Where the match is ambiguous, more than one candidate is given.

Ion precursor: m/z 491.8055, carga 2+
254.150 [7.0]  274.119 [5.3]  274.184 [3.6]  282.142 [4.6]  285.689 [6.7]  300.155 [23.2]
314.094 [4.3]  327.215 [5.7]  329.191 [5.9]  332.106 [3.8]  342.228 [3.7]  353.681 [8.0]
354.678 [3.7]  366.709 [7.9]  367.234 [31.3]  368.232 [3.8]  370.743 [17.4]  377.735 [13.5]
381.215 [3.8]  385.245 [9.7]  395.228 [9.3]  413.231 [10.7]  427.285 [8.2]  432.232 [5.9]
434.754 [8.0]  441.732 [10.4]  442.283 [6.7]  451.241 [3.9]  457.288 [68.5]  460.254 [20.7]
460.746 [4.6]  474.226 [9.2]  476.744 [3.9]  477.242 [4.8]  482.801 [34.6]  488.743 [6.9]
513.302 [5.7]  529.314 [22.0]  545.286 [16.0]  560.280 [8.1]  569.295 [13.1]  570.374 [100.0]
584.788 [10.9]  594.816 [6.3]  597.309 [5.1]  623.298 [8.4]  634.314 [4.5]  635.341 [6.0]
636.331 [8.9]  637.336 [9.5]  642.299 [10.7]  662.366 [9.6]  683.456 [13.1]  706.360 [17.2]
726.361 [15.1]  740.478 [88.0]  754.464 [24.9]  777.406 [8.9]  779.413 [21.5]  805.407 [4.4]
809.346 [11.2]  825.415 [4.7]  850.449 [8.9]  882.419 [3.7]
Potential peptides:
* ELGIIGRPK (confidence 99%)
Modifications: none; Elemental formula: C44H79N13O12; Calculated mass: 981.5971 Da; Precursor mass error: -0.7 ppm; Bonds covered: 5 of 8; From protein: Terpene synthase (MXAN_6247, Q1CYZ7); Precursor neutral mass: 981.596 Da
Fragment assignments: 282.142 b3-H2O, 285.689 y5(2+), 300.155 b3, 327.215 IGR internal, 342.228 y6(2+), 370.743 y7(2+), 395.228 b4-H2O, 427.285 y8(2+), 457.288 y4, 482.801 p-H2O(2+), 570.374 y5, 683.456 y6, 740.478 y7

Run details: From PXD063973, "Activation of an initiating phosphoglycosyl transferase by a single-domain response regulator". organism=Myxococcus xanthus DK 1622. Sample conditions: strain: DK1622 background; material: cells. Digestion of the proteins employed trypsin. Tandem mass spectra were obtained on Orbitrap Exploris 480 by means of HCD fragmentation.